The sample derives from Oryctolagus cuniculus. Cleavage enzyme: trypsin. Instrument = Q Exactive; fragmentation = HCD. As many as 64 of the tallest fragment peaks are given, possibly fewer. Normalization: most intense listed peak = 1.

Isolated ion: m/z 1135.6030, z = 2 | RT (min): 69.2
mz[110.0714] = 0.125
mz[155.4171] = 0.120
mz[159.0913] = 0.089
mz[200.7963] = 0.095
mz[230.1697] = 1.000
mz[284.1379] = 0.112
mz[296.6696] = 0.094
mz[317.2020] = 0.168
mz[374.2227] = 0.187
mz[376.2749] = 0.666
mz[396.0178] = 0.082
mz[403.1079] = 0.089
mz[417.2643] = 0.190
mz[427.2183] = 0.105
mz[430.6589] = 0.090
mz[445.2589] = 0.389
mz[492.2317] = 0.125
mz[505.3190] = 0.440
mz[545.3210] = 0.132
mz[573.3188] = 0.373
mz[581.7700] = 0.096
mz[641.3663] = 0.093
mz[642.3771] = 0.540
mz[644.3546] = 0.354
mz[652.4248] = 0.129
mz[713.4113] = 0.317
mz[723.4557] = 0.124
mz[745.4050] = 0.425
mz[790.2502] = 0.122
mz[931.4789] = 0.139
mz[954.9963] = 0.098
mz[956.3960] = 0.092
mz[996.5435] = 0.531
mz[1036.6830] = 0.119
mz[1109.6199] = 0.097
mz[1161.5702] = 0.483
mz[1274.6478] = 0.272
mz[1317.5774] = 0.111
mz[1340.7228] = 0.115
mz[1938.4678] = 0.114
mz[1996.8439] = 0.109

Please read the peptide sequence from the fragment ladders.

The precursor ion at m/z 1135.6030 carries charge 2+, so its neutral mass is 2269.191 Da.

y-ion series, C-terminus onward, starting at 19.018 (water plus a proton):
y1 376.2749: +357.2571 = K(+229.16)
y2 505.3190: +129.0441 = E
y3 642.3771: +137.0581 = H
y4 713.4113: +71.0342 = A
y6 996.5435: +283.1322 = a gap, perhaps P + W
y7 1109.6199: +113.0764 = L/I
Taking the last y ion from MH+ leaves 1160.58 = an unresolved gap

b-ion series, N-terminus onward, starting at 1.007 (a proton):
b1 317.2020: +316.1947 = S with the terminal +229.16
b2 374.2227: +57.0207 = G
b3 445.2589: +71.0362 = A
b4 573.3188: +128.0599 = Q
b5 644.3546: +71.0358 = A
b6 745.4050: +101.0504 = T
b7 931.4789: +186.0739 = W
b9 1161.5702: +230.0913 = a gap, perhaps E + T, or M + V
b10 1274.6478: +113.0776 = L/I

Putting the steps together: (+229.16)-SGAQATW{230.0913}L{283.1322}AHEK(+229.16). This is not a full sequence. I and L are not distinguished.

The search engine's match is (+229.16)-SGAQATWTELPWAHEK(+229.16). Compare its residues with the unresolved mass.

The gap of 230.0913 is TE, calculated 230.090.
The gap of 283.1322 is PW, calculated 283.132.
Whole peptide: calculated 2269.190 Da, measured 2269.191.

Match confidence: confident, 99%
Peak annotations: 110.0714 imm H, 159.0913 imm W, 230.1697 cleaved tag, 284.1379 int. PW, 317.2020 b_1, 374.2227 b_2, 376.2749 y_1, 417.2643 a_3, 445.2589 b_3, 492.2317 int. PWAH, 505.3190 y_2, 545.3210 a_4, 573.3188 b_4, 642.3771 y_3, 644.3546 b_5, 713.4113 y_4, 745.4050 b_6, 931.4789 b_7, 996.5435 y_6, 1109.6199 y_7, 1161.5702 b_9, 1274.6478 b_10